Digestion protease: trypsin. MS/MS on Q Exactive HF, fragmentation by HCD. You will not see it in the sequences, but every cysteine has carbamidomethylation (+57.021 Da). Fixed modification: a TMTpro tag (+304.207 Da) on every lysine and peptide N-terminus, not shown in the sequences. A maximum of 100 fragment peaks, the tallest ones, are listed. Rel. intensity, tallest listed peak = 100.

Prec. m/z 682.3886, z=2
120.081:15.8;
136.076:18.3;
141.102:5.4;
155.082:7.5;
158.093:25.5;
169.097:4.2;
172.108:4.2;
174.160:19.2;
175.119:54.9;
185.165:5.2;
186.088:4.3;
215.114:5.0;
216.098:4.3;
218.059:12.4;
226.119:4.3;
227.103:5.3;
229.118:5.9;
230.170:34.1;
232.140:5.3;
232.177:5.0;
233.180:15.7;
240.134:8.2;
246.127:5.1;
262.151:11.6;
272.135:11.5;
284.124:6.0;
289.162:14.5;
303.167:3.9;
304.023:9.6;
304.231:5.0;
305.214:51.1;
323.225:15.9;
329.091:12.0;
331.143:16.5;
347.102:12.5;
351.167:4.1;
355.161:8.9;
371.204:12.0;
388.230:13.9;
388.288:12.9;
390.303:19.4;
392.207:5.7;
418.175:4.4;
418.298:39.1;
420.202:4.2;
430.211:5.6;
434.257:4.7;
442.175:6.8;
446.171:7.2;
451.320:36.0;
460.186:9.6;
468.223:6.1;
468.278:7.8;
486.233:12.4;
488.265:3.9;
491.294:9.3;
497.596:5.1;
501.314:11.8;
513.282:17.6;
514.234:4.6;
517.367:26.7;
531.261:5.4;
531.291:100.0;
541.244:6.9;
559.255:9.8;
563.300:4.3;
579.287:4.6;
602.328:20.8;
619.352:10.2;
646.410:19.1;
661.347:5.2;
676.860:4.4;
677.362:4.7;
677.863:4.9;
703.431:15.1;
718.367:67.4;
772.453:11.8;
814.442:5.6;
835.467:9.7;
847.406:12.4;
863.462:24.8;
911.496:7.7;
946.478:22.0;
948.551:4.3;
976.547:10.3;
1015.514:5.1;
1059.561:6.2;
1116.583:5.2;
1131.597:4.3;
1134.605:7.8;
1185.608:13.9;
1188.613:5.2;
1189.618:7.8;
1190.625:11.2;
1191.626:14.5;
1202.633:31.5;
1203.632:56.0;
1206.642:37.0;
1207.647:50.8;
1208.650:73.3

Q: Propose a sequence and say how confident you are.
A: LVEGCLVGGR
Posterior probability: 99%
Could also be: none

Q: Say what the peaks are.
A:
mz,ion
718.37,y(7)
175.12,y(1)
305.21,tag ion
418.30,b(1)
517.37,b(2)
158.09,y(1)-NH3
863.46,b(5)
946.48,y(9)
390.30,a(1)
646.41,b(3)
331.14,int. GCL
703.43,b(4)
289.16,y(3)
388.23,y(4)
347.10,int. EGC
847.41,y(8)
329.09,int. EGC-H2O
371.20,y(4)-NH3
501.31,y(5)
272.14,y(3)-NH3
976.55,b(6)
835.47,a(5)
460.19,int. EGCL
446.17,int. VEGC
430.21,int. GCLV
232.14,y(2)
661.35,y(6)
215.11,y(2)-NH3
948.55,a(6)